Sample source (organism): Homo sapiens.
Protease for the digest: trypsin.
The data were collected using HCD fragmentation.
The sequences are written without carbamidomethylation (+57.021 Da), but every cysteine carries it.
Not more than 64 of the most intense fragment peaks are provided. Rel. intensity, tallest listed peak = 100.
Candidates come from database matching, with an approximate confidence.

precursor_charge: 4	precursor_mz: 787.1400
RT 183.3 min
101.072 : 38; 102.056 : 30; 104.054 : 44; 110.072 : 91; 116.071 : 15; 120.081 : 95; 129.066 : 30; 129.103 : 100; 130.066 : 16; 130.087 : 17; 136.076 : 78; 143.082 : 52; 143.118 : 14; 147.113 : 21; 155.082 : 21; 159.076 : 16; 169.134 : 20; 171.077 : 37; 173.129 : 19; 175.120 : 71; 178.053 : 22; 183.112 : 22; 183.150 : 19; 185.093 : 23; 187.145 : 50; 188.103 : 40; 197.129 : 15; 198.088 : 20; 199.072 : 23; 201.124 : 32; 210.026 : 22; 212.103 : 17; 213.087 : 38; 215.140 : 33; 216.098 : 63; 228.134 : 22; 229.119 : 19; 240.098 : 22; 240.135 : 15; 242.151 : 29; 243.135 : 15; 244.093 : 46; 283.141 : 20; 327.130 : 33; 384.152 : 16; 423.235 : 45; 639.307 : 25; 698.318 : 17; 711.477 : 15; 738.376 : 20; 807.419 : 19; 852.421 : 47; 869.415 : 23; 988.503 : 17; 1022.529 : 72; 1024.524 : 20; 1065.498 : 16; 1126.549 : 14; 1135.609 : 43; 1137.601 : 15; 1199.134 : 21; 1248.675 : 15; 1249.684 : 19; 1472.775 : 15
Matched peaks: y1 +R at 175.120; y3 +FT at 423.235; y5 +TD at 639.307; y6 +V at 738.376; y7 +N at 852.421; y9 +GI at 1022.529; y10 +L at 1135.609; y11 +L at 1248.675; y13 +SH at 1472.775; y22^2 at 1199.134; b2 +NT at 216.098; b2-H2O at 198.088; b2-NH3 at 199.072; a2 at 188.103; internal-PDN at 327.130; immonium Q at 101.072; immonium M at 104.054; immonium H at 110.072; immonium F at 120.081; y11 isotope at 1249.684
Peptide call: NTDQASMPDNTAAQKVSHLLGINVTDFTR selected as M+1
Confidence in the match: 85%
Not ruled out: anything else, 15%
Modifications: none | Monoisotopic mass: 3143.5306 Da | Matched intensity: 43% | Taxon: Homo sapiens | Neutral mass: 3144.531 Da (M+1 peak) | Residues the ladder does not order: N1-T2, D3-M7, P8-V16, S17-H18, G21-I22, T25-D26, F27-T28